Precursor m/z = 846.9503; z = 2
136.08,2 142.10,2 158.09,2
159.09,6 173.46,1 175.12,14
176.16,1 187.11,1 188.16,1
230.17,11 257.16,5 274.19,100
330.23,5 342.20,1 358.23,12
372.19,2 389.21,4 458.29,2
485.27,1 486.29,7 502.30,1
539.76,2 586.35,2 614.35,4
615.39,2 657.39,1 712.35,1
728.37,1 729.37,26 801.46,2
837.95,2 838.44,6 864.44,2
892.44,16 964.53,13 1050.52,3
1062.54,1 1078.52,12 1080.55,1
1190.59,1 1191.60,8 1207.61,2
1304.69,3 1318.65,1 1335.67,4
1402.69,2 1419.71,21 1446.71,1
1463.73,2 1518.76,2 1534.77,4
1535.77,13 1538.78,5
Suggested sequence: [TMT6plex]-QQQDYWLIDVR
Confidence: 99%
Modified residues: a TMT 6/10/11-plex tag on the N-terminus; Chemical formula: C74[13C]4H118N19[15N]O22; Monoisotopic mass: 1691.8834 Da; Cleavages seen: 10 of 10; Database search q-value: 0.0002; Source protein: Aminopeptidase N (ANPEP, P15144); Species: Homo sapiens; Measured neutral mass: 1691.886 Da; Order taken from the database: none
Explained peaks: {"y1": 175.12, "y2": 274.19, "y3": 389.21, "y4": 502.30, "y5": 615.39, "y6": 801.46, "y7": 964.53, "y9": 1207.61, "y10": 1335.67, "b1": 358.23, "b2": 486.29, "b3": 614.35, "b4": 729.37, "b5": 892.44, "b6": 1078.52, "b7": 1191.60, "b8": 1304.69, "b9": 1419.71, "y1-NH3": 158.09, "y2-NH3": 257.16, "y3-NH3": 372.19, "y4-NH3": 485.27, "y9-NH3": 1190.59, "y10-NH3": 1318.65, "b4-NH3": 712.35, "b9-NH3": 1402.69, "a1": 330.23, "a2": 458.29, "a3": 586.35, "a5": 864.44, "a6": 1050.52, "precursor-H2O++": 837.95, "precursor-NH3++": 838.44, "int. LID": 342.20, "immonium Y": 136.08, "immonium W": 159.09, "whole tag": 230.17}

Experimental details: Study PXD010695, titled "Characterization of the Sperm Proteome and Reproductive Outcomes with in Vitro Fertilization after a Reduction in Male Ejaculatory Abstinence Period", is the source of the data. Sample source (organism): Homo sapiens. Recorded for this sample: material: sperm from semen; clinical group: normal. The proteins underwent trypsin digestion. Instrument: Orbitrap Fusion (fragmentation by HCD).